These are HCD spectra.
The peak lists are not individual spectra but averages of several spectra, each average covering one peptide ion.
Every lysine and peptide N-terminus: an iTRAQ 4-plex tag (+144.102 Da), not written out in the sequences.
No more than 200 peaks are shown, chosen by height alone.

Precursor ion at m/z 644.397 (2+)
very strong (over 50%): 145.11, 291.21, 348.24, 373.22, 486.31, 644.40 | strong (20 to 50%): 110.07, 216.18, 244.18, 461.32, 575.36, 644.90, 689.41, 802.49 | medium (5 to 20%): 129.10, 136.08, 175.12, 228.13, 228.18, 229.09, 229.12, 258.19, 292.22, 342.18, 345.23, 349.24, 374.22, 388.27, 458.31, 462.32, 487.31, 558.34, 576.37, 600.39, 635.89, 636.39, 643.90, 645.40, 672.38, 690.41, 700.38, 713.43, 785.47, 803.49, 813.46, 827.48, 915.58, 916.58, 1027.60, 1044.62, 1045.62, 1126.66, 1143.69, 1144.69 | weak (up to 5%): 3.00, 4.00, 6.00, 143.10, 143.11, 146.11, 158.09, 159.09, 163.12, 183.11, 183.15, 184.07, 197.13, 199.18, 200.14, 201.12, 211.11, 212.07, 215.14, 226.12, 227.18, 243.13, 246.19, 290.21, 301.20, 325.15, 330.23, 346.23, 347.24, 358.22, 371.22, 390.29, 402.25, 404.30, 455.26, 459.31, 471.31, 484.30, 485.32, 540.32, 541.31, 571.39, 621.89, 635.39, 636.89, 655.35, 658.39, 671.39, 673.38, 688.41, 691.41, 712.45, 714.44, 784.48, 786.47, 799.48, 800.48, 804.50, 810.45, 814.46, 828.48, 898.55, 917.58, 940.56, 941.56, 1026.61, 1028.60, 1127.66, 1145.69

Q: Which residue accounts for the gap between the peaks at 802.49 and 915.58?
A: Gap 113.09: leucine or isoleucine (L/I), residue mass 113.08.

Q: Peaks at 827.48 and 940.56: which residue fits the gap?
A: Peak-to-peak difference 113.08; matches leucine or isoleucine (L/I), residue mass 113.08.

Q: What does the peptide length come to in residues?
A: Its length is 9 residues.

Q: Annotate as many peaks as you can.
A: 291.21 is y(1) | 348.24 is y(2) | 461.32 is y(3) | 575.36 is y(4) | 689.41 is y(5) | 802.49 is y(6) | 915.58 is y(7) | 1044.62 is y(8) | 244.18 is b(1) | 373.22 is b(2) | 486.31 is b(3) | 713.43 is b(5) | 827.48 is b(6) | 940.56 is b(7) | 330.23 is y(2)-H2O | 558.34 is y(4)-NH3 | 672.38 is y(5)-NH3 | 785.47 is y(6)-NH3 | 898.55 is y(7)-NH3 | 1026.61 is y(8)-H2O | 1027.60 is y(8)-NH3 | 810.45 is b(6)-NH3 | 216.18 is a(1) | 345.23 is a(2) | 458.31 is a(3) | 799.48 is a(6) | 635.39 is precursor-H2O²⁺ | 635.89 is precursor-NH3²⁺ | 644.40 is precursor²⁺ | 199.18 is internal IL-CO | 200.14 is internal LN-CO | 215.14 is internal EI-CO | 227.18 is internal IL | 228.13 is internal LN | 229.09 is internal NN | 243.13 is internal EI | 342.18 is internal LNN | 455.26 is internal ILNN | 145.11 is tag ion | 146.11 is tag ion+i | 292.22 is y(1)+i | 346.23 is a(2)+i | 349.24 is y(2)+i | 374.22 is b(2)+i | 459.31 is a(3)+i | 462.32 is y(3)+i | 487.31 is b(3)+i | 576.37 is y(4)+i | 636.39 is precursor-NH3²⁺+i | 636.89 is precursor-NH3²⁺+2i | 644.90 is precursor²⁺+i | 645.40 is precursor²⁺+2i | 673.38 is y(5)-NH3+i | 690.41 is y(5)+i | 691.41 is y(5)+2i | 714.44 is b(5)+i | 786.47 is y(6)-NH3+i | 800.48 is a(6)+i | 803.49 is y(6)+i | 804.50 is y(6)+2i | 828.48 is b(6)+i | 916.58 is y(7)+i | 917.58 is y(7)+2i | 941.56 is b(7)+i | 1028.60 is y(8)-NH3+i | 1045.62 is y(8)+i

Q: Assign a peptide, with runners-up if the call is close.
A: VEILNNLGK (prob. 99%)

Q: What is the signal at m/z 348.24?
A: m/z 348.24: y(2), the last 2 residues (GK), charge 1+.

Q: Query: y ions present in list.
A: y1, y2, y3, y4, y5, y6, y7 and y8.

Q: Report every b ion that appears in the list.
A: b1, b2, b3, b5, b6 and b7.